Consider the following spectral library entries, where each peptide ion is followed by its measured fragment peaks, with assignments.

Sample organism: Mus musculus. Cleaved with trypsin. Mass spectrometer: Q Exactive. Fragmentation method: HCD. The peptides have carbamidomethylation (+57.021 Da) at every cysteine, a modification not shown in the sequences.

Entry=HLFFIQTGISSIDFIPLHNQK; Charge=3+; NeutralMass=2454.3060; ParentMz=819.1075
173.1280	4
223.1552	15 "a(2)"
233.1645	4
251.1500	23 "b(2)"
316.1509	5 "int. SID"
368.7083	14 "y(6)++"
380.2073	7 "b(3)-H2O"
389.2147	11 "y(3)"
398.2198	6 "b(3)"
403.1827	8 "int. SSID"
435.2363	7 "b(7)-H2O++"
462.2453	5 "int. PLHN"
463.7470	17 "b(8)-H2O++"
526.2736	18 "y(4)"
529.2945	5 "b(9)++"
545.2860	12 "b(4)"
572.8110	4 "b(10)++"
590.3043	7 "int. PLHNQ"
630.3799	4 "a(5)"
639.3572	6 "y(5)"
658.3705	19 "b(5)"
718.4009	4
719.3860	7 "y(6)-NH3"
736.4091	100 "y(6)"
786.4295	15 "b(6)"
849.4941	13 "y(7)"
887.4777	7 "b(7)"
926.4844	5 "b(8)-H2O"
944.4974	30 "b(8)"
996.5604	14 "y(8)"
1057.5817	15 "b(9)"
1111.5883	24 "y(9)"
1144.6106	4 "b(10)"
1195.6300	4
1213.6389	6 "b(11)-H2O"
1224.6764	4 "y(10)"
1311.7079	6 "y(11)"
1398.7379	12 "y(12)"
1459.7581	10 "b(13)"
1606.8243	6 "b(14)"
Confidence: secure, 99%

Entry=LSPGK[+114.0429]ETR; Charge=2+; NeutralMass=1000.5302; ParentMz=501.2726
70.0657	17 "imm. P"
72.0814	2
84.0448	2 "imm. E-H2O"
84.0813	12
86.0969	20 "imm. L/I"
87.0558	1
129.1024	6
147.1127	2
155.0812	2 "int. PG"
155.1180	2
159.0764	3
173.1284	14 "a(2)"
175.1189	4 "y(1)"
201.1233	10 "b(2)"
276.1660	6 "y(2)"
330.8818	1
344.1910	3
372.7039	6
392.2072	2 "y(6)-H2O++"
401.2142	100 "y(6)++"
405.2078	2 "y(3)"
406.8590	3
444.7283	9 "y(7)++"
526.2603	3 "int. PGK[+114.0429]E"
647.3462	2 "y(4)"
704.3692	9 "y(5)"
777.3847	2
801.4211	23 "y(6)"
888.4496	3 "y(7)"
Confidence: secure, 99%